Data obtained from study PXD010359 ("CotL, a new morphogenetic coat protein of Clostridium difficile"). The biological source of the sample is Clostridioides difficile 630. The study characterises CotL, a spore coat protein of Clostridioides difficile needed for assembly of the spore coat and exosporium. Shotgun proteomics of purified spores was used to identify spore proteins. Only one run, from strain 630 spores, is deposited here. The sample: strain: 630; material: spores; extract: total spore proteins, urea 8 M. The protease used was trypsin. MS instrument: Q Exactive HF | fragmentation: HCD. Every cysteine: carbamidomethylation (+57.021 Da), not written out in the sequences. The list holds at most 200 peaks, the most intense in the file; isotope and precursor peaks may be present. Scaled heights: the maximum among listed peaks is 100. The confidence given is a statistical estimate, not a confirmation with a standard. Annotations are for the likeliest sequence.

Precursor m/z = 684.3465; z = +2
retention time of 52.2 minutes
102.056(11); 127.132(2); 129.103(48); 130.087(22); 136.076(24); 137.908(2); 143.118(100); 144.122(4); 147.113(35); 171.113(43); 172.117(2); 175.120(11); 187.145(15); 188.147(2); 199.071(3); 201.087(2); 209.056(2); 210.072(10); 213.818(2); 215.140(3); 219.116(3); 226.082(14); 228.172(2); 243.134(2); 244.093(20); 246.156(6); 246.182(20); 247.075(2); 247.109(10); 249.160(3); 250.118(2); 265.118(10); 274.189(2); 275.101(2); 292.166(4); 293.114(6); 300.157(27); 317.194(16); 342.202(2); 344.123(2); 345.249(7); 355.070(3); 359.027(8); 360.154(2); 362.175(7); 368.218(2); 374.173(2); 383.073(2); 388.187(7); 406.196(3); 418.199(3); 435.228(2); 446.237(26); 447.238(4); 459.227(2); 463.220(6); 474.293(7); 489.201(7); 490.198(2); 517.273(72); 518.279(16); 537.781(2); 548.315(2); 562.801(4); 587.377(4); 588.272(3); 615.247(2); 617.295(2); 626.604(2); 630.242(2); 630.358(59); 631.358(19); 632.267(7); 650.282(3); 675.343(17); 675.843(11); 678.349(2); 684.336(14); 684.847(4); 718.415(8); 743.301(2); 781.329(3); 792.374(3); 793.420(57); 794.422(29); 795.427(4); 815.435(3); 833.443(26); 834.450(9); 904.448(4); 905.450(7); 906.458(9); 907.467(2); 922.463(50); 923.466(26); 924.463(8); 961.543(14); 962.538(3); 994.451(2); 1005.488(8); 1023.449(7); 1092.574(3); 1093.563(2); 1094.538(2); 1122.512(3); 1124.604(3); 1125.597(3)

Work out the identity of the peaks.
147.113: y1
246.182: y2
345.249: y3
474.293: y4
587.377: y5
718.415: y6
833.443: y7
961.543: y8
1124.604: y9
562.801: y9++
244.093: b2
650.282: b5
781.329: b6
1023.449: b8
1122.512: b9
129.103: y1-H2O
130.087: y1-NH3
228.172: y2-H2O
815.435: y7-H2O
226.082: b2-H2O
632.267: b5-H2O
102.056: a1
675.343: p-H2O++
342.202: internal-IEV
374.173: internal-MIE
489.201: internal-DMIE
136.076: immonium Y
675.843: p-H2O++ 13C
834.450: y7 13C
962.538: y8 13C
1125.597: y9 13C

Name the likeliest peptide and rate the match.
ENYKDMIEVVK (high)

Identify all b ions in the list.
b2, b5, b6, b8 and b9.

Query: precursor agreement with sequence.
-1.3 ppm, based on a calculated m/z of 684.3474.

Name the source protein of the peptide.
Bifunctional carbon monoxide dehydrogenase/acetyl-CoA synthase, delta subunit (CD630_07260, Q189S0), residues 188 to 198.

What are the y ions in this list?
y1, y2, y3, y4, y5, y6, y7, y8 and y9.